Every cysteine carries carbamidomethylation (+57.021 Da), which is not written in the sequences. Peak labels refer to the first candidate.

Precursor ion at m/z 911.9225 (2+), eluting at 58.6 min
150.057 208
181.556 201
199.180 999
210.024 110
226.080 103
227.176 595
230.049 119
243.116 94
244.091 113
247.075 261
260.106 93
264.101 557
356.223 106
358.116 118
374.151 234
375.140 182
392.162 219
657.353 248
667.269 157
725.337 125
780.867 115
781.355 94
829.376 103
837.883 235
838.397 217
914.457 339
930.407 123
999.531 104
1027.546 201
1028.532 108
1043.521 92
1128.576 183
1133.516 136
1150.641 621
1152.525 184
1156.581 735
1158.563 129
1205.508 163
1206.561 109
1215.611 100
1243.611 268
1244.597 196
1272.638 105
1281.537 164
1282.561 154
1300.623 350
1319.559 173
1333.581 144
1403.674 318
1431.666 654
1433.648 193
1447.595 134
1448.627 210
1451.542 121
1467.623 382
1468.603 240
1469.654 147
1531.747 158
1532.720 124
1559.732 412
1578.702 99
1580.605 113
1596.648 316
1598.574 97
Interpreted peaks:
- y1, 150.057
- y2, 264.101
- y3, 392.162
- y10, 1152.525
- y11, 1281.537
- y13, 1467.623
- y14, 1596.648
- b2, 227.176
- b3, 356.223
- b8, 914.457
- b9, 1027.546
- b10, 1156.581
- b11, 1243.611
- b12, 1300.623
- b13, 1431.666
- b14, 1559.732
- y2-NH3, 247.075
- y3-H2O, 374.151
- y3-NH3, 375.140
- a2, 199.180
- a12, 1272.638
- a13, 1403.674
- a14, 1531.747
- int MQ, 260.106
Top candidate: LLEGEESRLESGMQNM
Match probability: 99%
Modifications: none
Share of listed intensity explained: 57%
Cleavages seen: 12 of 15
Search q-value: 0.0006
Residues the ladder does not order: G4-E5, S7-R8

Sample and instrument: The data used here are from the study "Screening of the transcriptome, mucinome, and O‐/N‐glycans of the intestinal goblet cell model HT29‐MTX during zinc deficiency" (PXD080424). The analysed material came from Homo sapiens. The digesting enzyme was trypsin. The measurements used Orbitrap Eclipse as the mass spectrometer and HCD for fragmentation.